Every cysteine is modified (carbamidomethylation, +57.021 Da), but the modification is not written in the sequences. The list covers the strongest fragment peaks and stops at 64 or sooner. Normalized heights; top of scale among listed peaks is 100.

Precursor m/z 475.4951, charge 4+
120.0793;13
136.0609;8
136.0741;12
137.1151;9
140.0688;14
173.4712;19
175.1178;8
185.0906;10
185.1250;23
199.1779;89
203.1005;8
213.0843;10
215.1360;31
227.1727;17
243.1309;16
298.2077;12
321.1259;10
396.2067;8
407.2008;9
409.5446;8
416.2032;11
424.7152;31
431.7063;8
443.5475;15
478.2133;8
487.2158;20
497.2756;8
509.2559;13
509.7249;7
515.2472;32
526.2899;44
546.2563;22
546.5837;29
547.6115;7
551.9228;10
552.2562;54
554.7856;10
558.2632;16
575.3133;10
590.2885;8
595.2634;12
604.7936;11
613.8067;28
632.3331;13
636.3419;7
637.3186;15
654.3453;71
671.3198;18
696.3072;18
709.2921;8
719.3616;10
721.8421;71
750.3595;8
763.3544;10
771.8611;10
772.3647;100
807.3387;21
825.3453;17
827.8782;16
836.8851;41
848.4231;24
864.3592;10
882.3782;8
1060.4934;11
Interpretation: LLETTDR(+10)PDGHQNNLR(+10) - near certain, 99%
Molecular formula: C65[13C]12H127N19[15N]8O28; Theoretical neutral mass: 1897.9509 Da; Share of listed intensity explained: 65%; Backbone bonds with an ion: 12 of 15; Residues the ladder does not order: P8-D9
Interpreted peaks: 185.09 -> int. PD-CO, 185.13 -> y1, 199.18 -> a2, 203.10 -> int. TT, 213.08 -> int. PD, 215.14 -> int. LE-CO, 227.17 -> b2, 243.13 -> int. LE, 298.21 -> y2, 396.21 -> y6(2+), 409.54 -> y10(3+), 416.20 -> y7-NH3(2+), 424.72 -> y7(2+), 509.26 -> y4-NH3, 515.25 -> y13(3+), 526.29 -> y4, 546.26 -> b10-NH3(2+), 558.26 -> y14(3+), 604.79 -> y10-H2O(2+), 613.81 -> y10(2+), 637.32 -> y5-NH3, 654.35 -> y5, 671.32 -> y11(2+), 721.84 -> y12(2+), 763.35 -> y13-H2O(2+), 772.36 -> y13(2+), 827.88 -> y14-H2O(2+), 836.89 -> y14(2+), 848.42 -> y7, 1060.49 -> y9

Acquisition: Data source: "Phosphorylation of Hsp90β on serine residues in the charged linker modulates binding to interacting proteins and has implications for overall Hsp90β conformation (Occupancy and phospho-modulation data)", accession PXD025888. Sample from Homo sapiens. Acquisition instrument: Orbitrap Fusion.